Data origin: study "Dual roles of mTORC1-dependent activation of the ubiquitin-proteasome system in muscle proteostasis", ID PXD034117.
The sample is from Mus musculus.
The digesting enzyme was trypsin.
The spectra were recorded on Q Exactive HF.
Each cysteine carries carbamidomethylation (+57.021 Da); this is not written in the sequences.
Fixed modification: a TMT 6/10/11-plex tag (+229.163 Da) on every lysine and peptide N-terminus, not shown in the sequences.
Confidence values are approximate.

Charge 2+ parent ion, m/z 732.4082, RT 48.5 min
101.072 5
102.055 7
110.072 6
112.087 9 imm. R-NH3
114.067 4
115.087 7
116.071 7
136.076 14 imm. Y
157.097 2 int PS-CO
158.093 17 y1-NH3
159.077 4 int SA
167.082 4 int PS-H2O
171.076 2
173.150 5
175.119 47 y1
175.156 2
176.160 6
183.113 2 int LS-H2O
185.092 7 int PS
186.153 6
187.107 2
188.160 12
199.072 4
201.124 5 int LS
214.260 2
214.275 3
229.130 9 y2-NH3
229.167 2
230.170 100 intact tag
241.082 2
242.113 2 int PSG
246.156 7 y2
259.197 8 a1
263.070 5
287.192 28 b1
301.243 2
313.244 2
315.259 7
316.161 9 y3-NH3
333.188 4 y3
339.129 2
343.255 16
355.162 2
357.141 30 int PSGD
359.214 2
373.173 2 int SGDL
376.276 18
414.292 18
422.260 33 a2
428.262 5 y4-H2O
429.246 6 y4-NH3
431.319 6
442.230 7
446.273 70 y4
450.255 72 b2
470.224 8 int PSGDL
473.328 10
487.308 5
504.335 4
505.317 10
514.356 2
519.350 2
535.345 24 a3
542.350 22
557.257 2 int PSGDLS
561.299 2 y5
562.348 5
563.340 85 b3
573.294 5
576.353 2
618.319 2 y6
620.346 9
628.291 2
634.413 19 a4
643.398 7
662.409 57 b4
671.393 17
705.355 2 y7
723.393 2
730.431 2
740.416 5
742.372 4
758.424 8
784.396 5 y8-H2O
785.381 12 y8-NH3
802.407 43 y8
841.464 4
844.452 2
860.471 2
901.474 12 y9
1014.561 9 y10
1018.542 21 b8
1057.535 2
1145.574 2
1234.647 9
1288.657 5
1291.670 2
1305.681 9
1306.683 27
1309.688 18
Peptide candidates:
1) GYLVPSGDLSAR [very strong]
Monoisotopic mass: 1462.7983 Da; Precursor mass error: +2.4 ppm; Bonds covered: 11 of 11; Protein match: Latent-transforming growth factor beta-binding protein 4 (Ltbp4, Q8K4G1); Location: 1282-1293; Organism: Mus musculus